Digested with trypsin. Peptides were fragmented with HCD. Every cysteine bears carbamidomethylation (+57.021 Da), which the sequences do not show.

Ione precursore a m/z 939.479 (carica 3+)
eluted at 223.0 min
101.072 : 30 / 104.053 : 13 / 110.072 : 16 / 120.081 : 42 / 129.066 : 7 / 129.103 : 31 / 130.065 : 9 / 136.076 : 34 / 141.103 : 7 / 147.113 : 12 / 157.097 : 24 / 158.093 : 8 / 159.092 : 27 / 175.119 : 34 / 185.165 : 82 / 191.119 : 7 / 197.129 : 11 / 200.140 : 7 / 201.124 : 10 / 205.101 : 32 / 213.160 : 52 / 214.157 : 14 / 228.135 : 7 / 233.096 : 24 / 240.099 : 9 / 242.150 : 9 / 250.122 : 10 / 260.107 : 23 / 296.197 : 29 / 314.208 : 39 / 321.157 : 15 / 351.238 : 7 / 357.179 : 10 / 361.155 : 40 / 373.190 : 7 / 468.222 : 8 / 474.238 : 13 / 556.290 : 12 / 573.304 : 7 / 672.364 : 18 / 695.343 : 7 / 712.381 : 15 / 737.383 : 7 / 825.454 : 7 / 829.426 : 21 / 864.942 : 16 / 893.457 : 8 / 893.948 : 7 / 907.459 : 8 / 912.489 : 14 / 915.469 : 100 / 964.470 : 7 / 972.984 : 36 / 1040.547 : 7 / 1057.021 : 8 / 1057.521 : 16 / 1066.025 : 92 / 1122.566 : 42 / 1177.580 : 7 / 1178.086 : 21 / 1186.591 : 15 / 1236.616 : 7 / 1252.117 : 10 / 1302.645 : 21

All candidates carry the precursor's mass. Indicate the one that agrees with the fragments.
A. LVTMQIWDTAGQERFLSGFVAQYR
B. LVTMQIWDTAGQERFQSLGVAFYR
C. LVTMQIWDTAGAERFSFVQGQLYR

Answer: B

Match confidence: high
Annotation: 175.119 -> y1 | 556.290 -> y4 | 712.381 -> y6 | 825.454 -> y7 | 912.489 -> y8 | 1040.547 -> y9 | 672.364 -> y11^2 | 829.426 -> y14^2 | 864.942 -> y15^2 | 915.469 -> y16^2 | 972.984 -> y17^2 | 1066.025 -> y18^2 | 1122.566 -> y19^2 | 1186.591 -> y20^2 | 1252.117 -> y21^2 | 1302.645 -> y22^2 | 213.160 -> b2 | 314.208 -> b3 | 573.304 -> b5 | 158.093 -> y1-NH3 | 321.157 -> y2-NH3 | 468.222 -> y3-NH3 | 695.343 -> y6-NH3 | 964.470 -> y17-NH3^2 | 1057.021 -> y18-H2O^2 | 1057.521 -> y18-NH3^2 | 1177.580 -> y20-H2O^2 | 1178.086 -> y20-NH3^2 | 296.197 -> b3-H2O | 185.165 -> a2 | 129.066 -> int AG | 129.103 -> int GV-CO | 157.097 -> int GV | 201.124 -> int VT | 205.101 -> int TM-CO | 214.157 -> int QI-CO | 228.135 -> int GVA | 233.096 -> int TM | 242.150 -> int QI | 260.107 -> int MQ | 361.155 -> int TMQ | 373.190 -> int MQI | 474.238 -> int TMQI | 101.072 -> imm(Q) | 104.053 -> imm(M) | 120.081 -> imm(F) | 136.076 -> imm(Y) | 159.092 -> imm(W)